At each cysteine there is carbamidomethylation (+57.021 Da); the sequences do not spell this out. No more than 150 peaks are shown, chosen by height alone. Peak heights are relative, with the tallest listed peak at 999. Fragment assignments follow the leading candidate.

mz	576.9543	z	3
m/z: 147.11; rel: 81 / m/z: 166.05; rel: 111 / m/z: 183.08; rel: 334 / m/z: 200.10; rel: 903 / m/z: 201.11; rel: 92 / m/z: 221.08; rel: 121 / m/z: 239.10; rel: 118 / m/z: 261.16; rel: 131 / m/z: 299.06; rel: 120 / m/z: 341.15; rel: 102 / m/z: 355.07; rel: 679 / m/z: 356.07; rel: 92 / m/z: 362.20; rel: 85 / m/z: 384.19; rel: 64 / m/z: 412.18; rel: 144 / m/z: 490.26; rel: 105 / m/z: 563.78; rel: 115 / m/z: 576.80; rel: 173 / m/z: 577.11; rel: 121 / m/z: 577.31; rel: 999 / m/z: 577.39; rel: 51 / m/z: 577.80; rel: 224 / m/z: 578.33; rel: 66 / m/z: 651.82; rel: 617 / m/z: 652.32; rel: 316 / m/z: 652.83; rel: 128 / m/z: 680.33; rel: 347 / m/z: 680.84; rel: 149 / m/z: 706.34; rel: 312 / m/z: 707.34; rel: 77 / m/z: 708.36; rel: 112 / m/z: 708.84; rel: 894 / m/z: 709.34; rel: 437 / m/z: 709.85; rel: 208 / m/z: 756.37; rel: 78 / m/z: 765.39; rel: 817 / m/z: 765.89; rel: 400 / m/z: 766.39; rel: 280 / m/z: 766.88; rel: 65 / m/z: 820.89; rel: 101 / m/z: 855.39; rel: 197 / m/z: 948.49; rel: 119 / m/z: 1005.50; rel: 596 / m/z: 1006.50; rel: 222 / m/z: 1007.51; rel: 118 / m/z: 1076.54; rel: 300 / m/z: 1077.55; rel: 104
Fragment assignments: y1+ 147.11, b2-NH3+ 183.08, b2+ 200.10, b2+ 13C 201.11, int GGPE 341.15, y4+ 362.20, y5+ 490.26, y12++ 651.82, y12++ 13C 652.32, y12++ 13C2 652.83, y13++ 680.33, y13++ 13C 680.84, y7+ 706.34, y7+ 13C 707.34, y14++ 708.84, y14++ 13C 709.34, y14++ 13C2 709.85, b15++ 756.37, y15++ 765.39, y15++ 13C 765.89, y15++ 13C2 766.39, y15++ 13C3 766.88, y16-NH3++ 820.89, y8+ 948.49, y9+ 1005.50, y9+ 13C 1006.50, y10+ 1076.54, y10+ 13C 1077.55
Possible peptides:
#1 AQIGGPEAGK(gg)SEQSGAK, probability 0.99
Modifications: a diglycine remnant of ubiquitin on K10
Monoisotopic mass: 1727.8438 Da
Intensity explained: 69%
Protein: Heat shock protein beta-1 (Hspb1, P14602)
Location: 193-209
Order not fixed by the main ion series: A1-Q2, P6-E7, S11-E12, S14-G15

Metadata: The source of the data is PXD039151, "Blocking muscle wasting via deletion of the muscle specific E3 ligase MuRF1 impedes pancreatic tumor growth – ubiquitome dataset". Origin (species): Mus musculus. Conditions of this sample: material: tibialis anterior muscle (pooled); extract: diGly (K-ε-GG) ubiquitin remnant peptide enrichment. The enzyme used for digestion was trypsin. Fragmentation was carried out by HCD, with Orbitrap Fusion Lumos as the instrument.